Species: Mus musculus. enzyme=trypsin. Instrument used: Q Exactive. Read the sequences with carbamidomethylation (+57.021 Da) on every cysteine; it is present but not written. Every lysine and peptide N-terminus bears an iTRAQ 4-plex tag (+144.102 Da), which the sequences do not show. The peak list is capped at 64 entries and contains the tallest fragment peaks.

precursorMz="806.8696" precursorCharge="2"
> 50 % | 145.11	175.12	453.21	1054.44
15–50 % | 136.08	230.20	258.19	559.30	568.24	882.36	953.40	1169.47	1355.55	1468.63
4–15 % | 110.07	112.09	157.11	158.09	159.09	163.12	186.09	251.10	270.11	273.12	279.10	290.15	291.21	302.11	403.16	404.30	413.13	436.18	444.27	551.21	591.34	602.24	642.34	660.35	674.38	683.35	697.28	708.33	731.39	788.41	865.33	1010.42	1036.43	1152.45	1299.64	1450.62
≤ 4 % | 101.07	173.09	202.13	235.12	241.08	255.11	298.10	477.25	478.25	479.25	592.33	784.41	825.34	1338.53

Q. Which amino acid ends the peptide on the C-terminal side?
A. That is arginine (R).

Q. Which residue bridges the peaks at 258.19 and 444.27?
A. The separation is 186.08, consistent with tryptophan (W) at residue mass 186.08.

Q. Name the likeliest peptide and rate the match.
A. LWDTAGQEDYDR - near certain, 99%

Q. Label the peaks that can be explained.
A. immonium Q = 101.07, immonium R-NH3 = 112.09, immonium Y = 136.08, cleaved tag = 145.11, y(1)-H2O = 157.11, y(1)-NH3 = 158.09, immonium W = 159.09, internal TA = 173.09, y(1) = 175.12, internal GQ = 186.09, a(1) = 230.20, internal DY-CO = 251.10, b(1) = 258.19, y(2)-NH3 = 273.12, internal DY = 279.10, y(2) = 290.15, internal WD = 302.11, internal WDT = 403.16, y(3)-NH3 = 436.18, b(2) = 444.27, y(3) = 453.21, y(4)-NH3 = 551.21, b(3) = 559.30, y(4) = 568.24, b(4)-H2O = 642.34, b(4) = 660.35, y(5) = 697.28, b(5) = 731.39, b(6) = 788.41, y(6) = 825.34, y(7)-NH3 = 865.33, y(7) = 882.36, y(8) = 953.40, y(9)-H2O = 1036.43, y(9) = 1054.44, y(10)-NH3 = 1152.45, y(10) = 1169.47, y(11)-NH3 = 1338.53, y(11) = 1355.55

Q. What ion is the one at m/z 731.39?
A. m/z 731.39, ion b(5), the first 5 residues (LWDTA), charge 1+.

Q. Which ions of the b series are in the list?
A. b1, b2, b3, b4, b5 and b6.

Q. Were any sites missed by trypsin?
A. It has none.